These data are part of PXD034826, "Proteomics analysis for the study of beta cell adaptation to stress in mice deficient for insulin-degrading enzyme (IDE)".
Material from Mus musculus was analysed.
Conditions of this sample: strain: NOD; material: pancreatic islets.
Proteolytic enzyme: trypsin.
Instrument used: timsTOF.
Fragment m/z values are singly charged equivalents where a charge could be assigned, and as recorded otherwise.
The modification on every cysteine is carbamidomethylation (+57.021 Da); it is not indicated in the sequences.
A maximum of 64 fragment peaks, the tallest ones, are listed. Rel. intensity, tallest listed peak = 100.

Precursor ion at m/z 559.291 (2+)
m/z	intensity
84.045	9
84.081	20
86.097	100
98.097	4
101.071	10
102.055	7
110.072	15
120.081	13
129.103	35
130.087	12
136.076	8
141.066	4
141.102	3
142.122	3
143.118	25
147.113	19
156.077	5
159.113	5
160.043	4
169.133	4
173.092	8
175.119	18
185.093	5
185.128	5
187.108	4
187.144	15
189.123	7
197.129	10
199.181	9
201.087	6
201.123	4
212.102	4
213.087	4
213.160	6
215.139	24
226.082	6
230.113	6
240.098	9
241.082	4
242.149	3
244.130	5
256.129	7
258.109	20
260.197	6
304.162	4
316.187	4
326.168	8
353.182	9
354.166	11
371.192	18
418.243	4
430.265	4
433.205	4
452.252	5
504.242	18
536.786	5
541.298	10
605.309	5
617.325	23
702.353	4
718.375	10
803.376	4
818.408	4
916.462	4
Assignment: KDTAPEELSK
Confidence: probable
Runners-up: -
Modifications: none
Intensity explained: 33%
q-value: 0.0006
Protein: Histone-lysine N-methyltransferase 2A (Kmt2a, P55200)
Fragment assignments: [(84.045, "immonium E-H2O"), (84.081, "immonium K-NH3"), (86.097, "immonium L/I"), (102.055, "immonium E"), (129.103, "y1-H2O"), (130.087, "y1-NH3"), (147.113, "y1"), (244.130, "b2"), (605.309, "y5"), (702.353, "y6")]